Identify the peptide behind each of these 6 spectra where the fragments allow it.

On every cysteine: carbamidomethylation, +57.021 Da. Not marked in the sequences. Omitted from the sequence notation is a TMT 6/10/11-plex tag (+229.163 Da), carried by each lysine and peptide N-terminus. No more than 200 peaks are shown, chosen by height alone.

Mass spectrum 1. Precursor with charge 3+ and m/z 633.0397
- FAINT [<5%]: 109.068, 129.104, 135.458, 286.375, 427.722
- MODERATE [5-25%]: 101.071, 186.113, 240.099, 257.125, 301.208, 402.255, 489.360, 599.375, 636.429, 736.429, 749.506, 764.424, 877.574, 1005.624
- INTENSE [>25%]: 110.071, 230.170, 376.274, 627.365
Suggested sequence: ATPQHQQQLFLK, high, 99%
Order taken from the database: P3-Q4
Annotated peaks: immonium Q = 101.071, immonium H = 110.071, whole tag = 230.170, internal QQ = 257.125, b1 = 301.208, y1 = 376.274, b2 = 402.255, y2 = 489.360, a4 = 599.375, b4 = 627.365, y3 = 636.429, a5 = 736.429, y4 = 749.506, b5 = 764.424, y5 = 877.574, y6 = 1005.624

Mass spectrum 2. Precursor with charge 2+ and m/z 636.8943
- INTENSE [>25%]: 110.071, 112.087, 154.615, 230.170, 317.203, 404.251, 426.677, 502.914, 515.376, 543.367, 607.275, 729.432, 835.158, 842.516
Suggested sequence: SLRIGANRR selected as M+1, low, 40%
Annotated peaks: immonium R-NH3 = 112.087, whole tag = 230.170, b1 = 317.203, y7 = 842.516

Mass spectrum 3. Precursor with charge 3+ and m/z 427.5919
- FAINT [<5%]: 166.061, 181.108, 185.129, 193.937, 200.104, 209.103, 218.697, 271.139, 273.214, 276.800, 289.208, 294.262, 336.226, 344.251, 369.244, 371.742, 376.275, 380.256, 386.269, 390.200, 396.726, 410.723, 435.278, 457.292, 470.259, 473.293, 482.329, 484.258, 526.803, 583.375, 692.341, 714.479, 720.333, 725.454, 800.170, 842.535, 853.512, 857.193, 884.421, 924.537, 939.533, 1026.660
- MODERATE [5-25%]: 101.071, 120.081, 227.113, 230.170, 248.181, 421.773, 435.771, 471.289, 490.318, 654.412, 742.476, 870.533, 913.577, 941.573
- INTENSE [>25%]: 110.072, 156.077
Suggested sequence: RITAAQALAH, high, 99%
Order taken from the database: I2-A4
Annotated peaks: immonium Q = 101.071, immonium H = 110.072, y1 = 156.077, internal AL = 185.129, internal AQ = 200.104, y2-H2O = 209.103, y2 = 227.113, whole tag = 230.170, internal AAQ = 271.139, b4++ = 336.226, b5++ = 371.742, b1 = 386.269, b6++ = 435.771, b7++ = 471.289, b2-NH3 = 482.329, b3-NH3 = 583.375, b4-NH3 = 654.412, a5 = 714.479, b5-NH3 = 725.454, b5 = 742.476, a6 = 842.535, b6-NH3 = 853.512, b6 = 870.533, a7 = 913.577, b7-NH3 = 924.537, b7 = 941.573

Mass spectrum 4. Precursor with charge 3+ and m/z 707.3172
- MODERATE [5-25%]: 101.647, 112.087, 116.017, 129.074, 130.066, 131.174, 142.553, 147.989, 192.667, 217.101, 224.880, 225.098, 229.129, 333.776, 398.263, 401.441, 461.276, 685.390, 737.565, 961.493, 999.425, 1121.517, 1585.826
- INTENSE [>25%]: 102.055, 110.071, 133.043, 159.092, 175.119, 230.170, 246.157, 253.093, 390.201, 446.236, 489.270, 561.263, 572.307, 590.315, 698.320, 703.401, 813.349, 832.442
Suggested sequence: CVTIEECWDHDAEAR, high, 99%
Order taken from the database: A12-E13
Annotated peaks: immonium E = 102.055, immonium H = 110.071, immonium R-NH3 = 112.087, immonium C(cam) = 133.043, immonium W = 159.092, y1 = 175.119, internal DH-CO = 225.098, y2-NH3 = 229.129, whole tag = 230.170, y2 = 246.157, internal DH = 253.093, b1 = 390.201, y4 = 446.236, a2 = 461.276, b2 = 489.270, y5 = 561.263, b3-H2O = 572.307, b3 = 590.315, b4-H2O = 685.390, y6 = 698.320, b4 = 703.401, y7 = 813.349, b5 = 832.442, b6 = 961.493, y8 = 999.425, b7 = 1121.517

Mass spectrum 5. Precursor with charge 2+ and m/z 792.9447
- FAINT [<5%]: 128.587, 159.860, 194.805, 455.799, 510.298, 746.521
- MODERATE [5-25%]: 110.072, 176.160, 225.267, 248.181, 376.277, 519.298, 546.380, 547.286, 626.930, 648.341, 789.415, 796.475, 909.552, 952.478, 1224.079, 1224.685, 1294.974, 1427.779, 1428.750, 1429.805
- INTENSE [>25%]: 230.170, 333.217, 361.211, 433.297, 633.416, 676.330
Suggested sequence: MWEIYSLGK, high, 99%
Order taken from the database: none
Annotated peaks: whole tag = 230.170, a1 = 333.217, b1 = 361.211, y1 = 376.277, y2 = 433.297, a2 = 519.298, y3 = 546.380, b2 = 547.286, y4 = 633.416, a3 = 648.341, b3 = 676.330, b4 = 789.415, y5 = 796.475, y6 = 909.552, b5 = 952.478, y8 = 1224.685

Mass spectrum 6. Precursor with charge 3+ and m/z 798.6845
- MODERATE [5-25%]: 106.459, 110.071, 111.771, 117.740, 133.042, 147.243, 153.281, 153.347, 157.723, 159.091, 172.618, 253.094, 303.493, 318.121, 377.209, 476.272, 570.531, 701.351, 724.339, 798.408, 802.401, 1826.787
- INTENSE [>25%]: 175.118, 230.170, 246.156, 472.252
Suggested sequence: M(ox)VCETLTECWDHDPEAR, fairly high, 90%
Order taken from the database: C3-D11, H12-D13, P14-E15
Annotated peaks: immonium H = 110.071, immonium C(cam) = 133.042, immonium W = 159.091, y1 = 175.118, whole tag = 230.170, y2 = 246.156, internal DH = 253.094, b1 = 377.209, y4 = 472.252, b2 = 476.272, b4-CH4SO = 701.351, y6 = 724.339, b5-CH4SO = 802.401

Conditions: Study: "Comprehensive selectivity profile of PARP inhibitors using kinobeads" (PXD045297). The sample comes from Homo sapiens. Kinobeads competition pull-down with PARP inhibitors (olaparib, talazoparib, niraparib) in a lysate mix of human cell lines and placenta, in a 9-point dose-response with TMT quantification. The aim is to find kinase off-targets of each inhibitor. The enzyme used for digestion was trypsin.